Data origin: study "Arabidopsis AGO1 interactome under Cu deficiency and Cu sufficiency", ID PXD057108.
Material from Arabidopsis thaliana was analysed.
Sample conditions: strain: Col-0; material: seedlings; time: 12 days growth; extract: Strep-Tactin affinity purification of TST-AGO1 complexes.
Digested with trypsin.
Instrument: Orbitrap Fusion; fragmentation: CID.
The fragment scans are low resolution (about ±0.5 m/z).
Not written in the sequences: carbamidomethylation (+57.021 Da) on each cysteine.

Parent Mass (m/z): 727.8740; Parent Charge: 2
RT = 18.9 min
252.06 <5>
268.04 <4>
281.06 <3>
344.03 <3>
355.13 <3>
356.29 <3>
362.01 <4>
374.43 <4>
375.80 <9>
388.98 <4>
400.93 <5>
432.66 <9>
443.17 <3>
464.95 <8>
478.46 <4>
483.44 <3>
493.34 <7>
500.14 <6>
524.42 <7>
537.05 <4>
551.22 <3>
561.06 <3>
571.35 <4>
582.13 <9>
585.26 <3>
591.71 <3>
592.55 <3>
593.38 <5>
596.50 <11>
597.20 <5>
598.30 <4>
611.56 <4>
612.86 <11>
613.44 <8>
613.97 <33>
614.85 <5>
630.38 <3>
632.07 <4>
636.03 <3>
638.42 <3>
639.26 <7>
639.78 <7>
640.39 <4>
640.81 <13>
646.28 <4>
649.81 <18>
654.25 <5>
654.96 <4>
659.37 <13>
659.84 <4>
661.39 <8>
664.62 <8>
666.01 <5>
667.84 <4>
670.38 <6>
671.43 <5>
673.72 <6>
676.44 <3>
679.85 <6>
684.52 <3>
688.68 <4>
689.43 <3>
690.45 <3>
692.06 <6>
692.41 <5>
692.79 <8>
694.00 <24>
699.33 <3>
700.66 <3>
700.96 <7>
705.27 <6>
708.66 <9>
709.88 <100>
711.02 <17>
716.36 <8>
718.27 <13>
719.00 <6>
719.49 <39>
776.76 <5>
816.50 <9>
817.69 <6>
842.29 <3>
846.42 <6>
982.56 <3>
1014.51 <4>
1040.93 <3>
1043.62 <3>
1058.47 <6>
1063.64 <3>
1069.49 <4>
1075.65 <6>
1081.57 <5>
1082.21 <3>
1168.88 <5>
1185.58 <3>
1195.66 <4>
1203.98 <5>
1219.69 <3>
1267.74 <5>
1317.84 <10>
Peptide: HNQGSDKNSINLK
Match probability: 99%
Other contenders: n/a
Molecular formula: C59H99N21O22 | Calculated monoisotopic mass: 1453.7274 Da | Error: +4.2 ppm | Bond coverage: 6 of 12
Peak labels: 374.43 [y_3]; 524.42 [b_5]; 639.26 [b_6]; 659.37 [y_12++]; 816.50 [y_7]; 817.69 [y_7 isotope]; 1063.64 [b_10-H2O]; 1075.65 [y_10]; 1081.57 [b_10]; 1195.66 [b_11]; 1317.84 [y_12]